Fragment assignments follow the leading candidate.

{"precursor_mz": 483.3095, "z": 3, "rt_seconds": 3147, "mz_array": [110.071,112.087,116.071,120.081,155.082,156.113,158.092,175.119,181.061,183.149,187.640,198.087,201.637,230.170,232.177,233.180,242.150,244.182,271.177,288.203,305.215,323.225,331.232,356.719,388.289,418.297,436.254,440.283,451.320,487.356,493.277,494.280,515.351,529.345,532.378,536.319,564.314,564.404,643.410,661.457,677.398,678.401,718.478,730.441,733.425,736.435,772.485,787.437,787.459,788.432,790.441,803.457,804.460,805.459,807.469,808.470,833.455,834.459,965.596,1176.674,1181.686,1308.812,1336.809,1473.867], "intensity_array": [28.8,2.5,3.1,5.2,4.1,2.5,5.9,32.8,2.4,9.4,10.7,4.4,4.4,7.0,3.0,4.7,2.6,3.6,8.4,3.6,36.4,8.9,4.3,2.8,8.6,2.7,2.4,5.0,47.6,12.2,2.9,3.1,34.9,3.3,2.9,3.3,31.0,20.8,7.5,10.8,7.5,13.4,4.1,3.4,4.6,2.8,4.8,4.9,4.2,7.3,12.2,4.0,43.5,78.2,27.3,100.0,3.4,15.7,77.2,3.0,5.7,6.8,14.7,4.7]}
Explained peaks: tag ion at 305.215, y3²⁺ at 331.232, y1 at 451.320, a2 at 487.356, b2 at 515.351, y2 at 564.404, b3 at 643.410, y3 at 661.457, y4 at 718.478, b4 at 730.441, b5 at 787.459
Candidate: [+304.2071]-PIQSGPLK[+304.2071] (prob. 99%)
Mods: a TMTpro tag on the N-terminus and a TMTpro tag on K8
Chemical formula: C54[13C]14H116N12[15N]4O17
Error: +0.8 ppm
Backbone bonds with an ion: 6 of 7
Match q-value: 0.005
Source protein: MICOS complex subunit Mic60 (Immt, Q3KR86)
Taxon: Rattus norvegicus
Residues whose order the peaks leave open: P1-I2

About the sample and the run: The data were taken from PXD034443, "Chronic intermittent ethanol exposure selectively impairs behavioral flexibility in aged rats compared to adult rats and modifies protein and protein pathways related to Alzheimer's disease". Source species: Rattus norvegicus. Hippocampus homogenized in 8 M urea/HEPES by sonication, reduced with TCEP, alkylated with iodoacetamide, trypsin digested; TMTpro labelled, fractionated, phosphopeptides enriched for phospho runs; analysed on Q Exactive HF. Sample details: material: hippocampus; time: aged (70 weeks old at start); tmt mix: ethanol gavage and water gavage rats; fraction: 13. Protein digestion was performed with trypsin. Run on Q Exactive HF.